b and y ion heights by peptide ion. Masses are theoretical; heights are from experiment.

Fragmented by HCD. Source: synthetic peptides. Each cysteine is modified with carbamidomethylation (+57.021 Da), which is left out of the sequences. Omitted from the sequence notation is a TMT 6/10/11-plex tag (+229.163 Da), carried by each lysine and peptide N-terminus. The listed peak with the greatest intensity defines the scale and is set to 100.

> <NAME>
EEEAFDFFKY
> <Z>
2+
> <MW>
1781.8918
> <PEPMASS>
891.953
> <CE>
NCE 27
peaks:
359.213, 23 b1
488.255, 22 b2
539.339, 22 y2
617.298, 34 b3
686.407, 13 y3
688.335, 22 b4
801.416, 99 b9²⁺
833.476, 98 y4
835.404, 19 b5
948.503, 24 y5
950.430, 100 b6
1095.571, 19 y6
1097.499, 16 b7
1166.608, 22 y7
1244.567, 11 b8
1295.651, 14 y8
1424.694, 14 y9

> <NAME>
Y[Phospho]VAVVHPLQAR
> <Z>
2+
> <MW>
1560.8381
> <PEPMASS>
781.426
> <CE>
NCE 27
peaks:
175.119, 33 y1
246.156, 9 y2
473.200, 26 b1
572.268, 20 b2
584.352, 100 y5
643.305, 28 b3
721.410, 78 y6
742.374, 46 b4
820.479, 42 y7
841.442, 69 b5
978.501, 61 b6
990.584, 14 y9
1089.653, 16 y10

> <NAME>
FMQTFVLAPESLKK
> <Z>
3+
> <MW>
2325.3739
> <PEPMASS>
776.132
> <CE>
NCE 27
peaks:
367.270, 4 y2²⁺
376.276, 16 y1
377.239, 11 b1
467.328, 34 y4²⁺
508.279, 7 b2
580.376, 100 y6²⁺
615.895, 30 y7²⁺
636.338, 9 b3
672.437, 22 y8²⁺
721.971, 14 y9²⁺
733.534, 7 y2
737.385, 12 b4
795.505, 19 y10²⁺
846.029, 9 y11²⁺
884.454, 15 b5
910.058, 11 y12²⁺
975.579, 16 y13²⁺
976.060, 19 b13²⁺
983.522, 22 b6
1096.606, 8 b7
1159.745, 38 y6
1167.643, 16 b8

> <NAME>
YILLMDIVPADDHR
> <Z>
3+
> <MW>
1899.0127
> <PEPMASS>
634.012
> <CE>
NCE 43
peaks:
175.119, 32 y1
312.178, 100 y2
355.664, 8 y6²⁺
393.234, 28 b1
427.205, 10 y3
506.318, 44 b2
542.232, 7 y4
613.269, 10 y5
619.402, 66 b3
710.322, 39 y6
732.486, 45 b4
809.390, 5 y7
863.526, 7 b5
978.553, 65 b6

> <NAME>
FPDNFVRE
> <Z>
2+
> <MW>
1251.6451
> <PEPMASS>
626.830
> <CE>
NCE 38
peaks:
148.060, 3 y1
304.162, 11 y2
377.239, 91 b1
403.230, 6 y3
438.714, 3 y7²⁺
474.291, 2 b2
550.298, 5 y4
553.303, 16 b7²⁺
589.318, 68 b3
664.341, 100 y5
703.361, 59 b4
779.368, 6 y6
850.430, 35 b5
876.421, 80 y7
949.498, 10 b6

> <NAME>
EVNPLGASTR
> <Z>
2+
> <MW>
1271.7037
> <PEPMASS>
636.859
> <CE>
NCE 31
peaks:
175.119, 32 y1
276.167, 4 y2
359.213, 57 b1
363.199, 4 y3
434.236, 4 y4
458.281, 34 b2
491.257, 13 y5
572.324, 100 b3
604.341, 5 y6
669.377, 10 b4
701.394, 68 y7
782.461, 36 b5
815.437, 56 y8
839.482, 30 b6
910.520, 35 b7
914.505, 68 y9
997.552, 20 b8
1098.599, 19 b9

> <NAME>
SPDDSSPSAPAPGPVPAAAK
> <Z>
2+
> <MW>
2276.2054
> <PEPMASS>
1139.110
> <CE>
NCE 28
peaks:
317.202, 22 b1
376.276, 26 y1
447.313, 19 y2
518.350, 17 y3
529.282, 40 b3
589.387, 1 y4
602.866, 3 y11²⁺
644.309, 77 b4
686.440, 98 y5
730.427, 7 y14²⁺
731.341, 9 b5
773.943, 2 y15²⁺
785.508, 1 y6
818.373, 42 b6
882.561, 12 y7
915.426, 1 b7
939.582, 6 y8
981.013, 25 y19²⁺
1002.458, 13 b8
1036.635, 100 y9
1073.495, 72 b9
1107.672, 6 y10
1170.548, 4 b10
1204.725, 77 y11
1241.585, 66 b11
1338.637, 2 b12
1362.794, 2 y13
1395.659, 6 b13
1459.847, 21 y14
1546.879, 3 y15
1591.780, 16 b15
1633.911, 16 y16
1748.938, 5 y17
1759.870, 1 b17
1901.944, 2 b19
1961.018, 2 y19